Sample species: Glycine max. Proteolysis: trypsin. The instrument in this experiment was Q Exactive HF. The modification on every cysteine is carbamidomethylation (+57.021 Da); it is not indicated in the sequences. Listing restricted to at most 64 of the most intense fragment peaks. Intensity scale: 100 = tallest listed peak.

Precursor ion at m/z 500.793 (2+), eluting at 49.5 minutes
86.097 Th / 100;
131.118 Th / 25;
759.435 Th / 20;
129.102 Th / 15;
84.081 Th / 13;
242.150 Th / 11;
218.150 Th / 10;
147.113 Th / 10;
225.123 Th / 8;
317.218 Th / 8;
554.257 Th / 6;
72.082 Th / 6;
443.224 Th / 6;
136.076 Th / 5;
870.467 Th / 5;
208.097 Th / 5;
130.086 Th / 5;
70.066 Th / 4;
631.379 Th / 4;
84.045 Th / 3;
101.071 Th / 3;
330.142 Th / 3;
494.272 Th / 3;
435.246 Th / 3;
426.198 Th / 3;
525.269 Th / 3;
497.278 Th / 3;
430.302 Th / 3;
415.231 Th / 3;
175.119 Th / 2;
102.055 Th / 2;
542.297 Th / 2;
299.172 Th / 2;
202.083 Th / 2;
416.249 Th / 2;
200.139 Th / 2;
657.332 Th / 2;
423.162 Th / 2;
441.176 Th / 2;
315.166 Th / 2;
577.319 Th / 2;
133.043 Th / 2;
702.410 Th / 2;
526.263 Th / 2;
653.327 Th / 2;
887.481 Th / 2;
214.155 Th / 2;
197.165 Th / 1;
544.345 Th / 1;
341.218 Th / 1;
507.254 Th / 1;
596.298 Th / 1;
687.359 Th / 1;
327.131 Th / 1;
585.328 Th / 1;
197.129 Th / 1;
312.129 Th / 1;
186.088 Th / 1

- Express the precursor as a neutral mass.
  Mass (neutral) 999.571 Da, computed as (m/z − 1.00728) × 2.

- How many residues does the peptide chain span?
  10 residues in total.

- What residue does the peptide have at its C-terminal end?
  That is lysine (K).

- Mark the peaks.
  y1 147.113 | y2 218.150 | y3 317.218 | y4 430.302 | y5 544.345 | y6 631.379 | y7 702.410 | y8 759.435 | b2 242.150 | b3 299.172 | y1-H2O 129.102 | y1-NH3 130.086 | y2-H2O 200.139 | y9-NH3 870.467 | y9-H2O++ 435.246 | b2-NH3 225.123 | b6-NH3 554.257 | a2 214.155 | int(QG) 186.088 | int(SN) 202.083 | int(SNI) 315.166 | int(GASN) 330.142 | imm(V) 72.082 | imm(Q-NH3) 84.045 | imm(K-NH3) 84.081 | imm(L/I) 86.097 | imm(Q) 101.071

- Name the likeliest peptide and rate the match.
  IQGASNIVAK (confidence 0.99)

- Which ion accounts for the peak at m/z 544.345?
  m/z 544.345 represents y5, namely the last 5 residues (NIVAK), charge 1+.

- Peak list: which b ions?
  b2 and b3.

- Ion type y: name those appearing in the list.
  y1, y2, y3, y4, y5, y6, y7 and y8.

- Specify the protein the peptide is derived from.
  NTF2 domain-containing protein (LOC100777334, C6TFP4), residues 42 to 51 (shared; other genes: 1).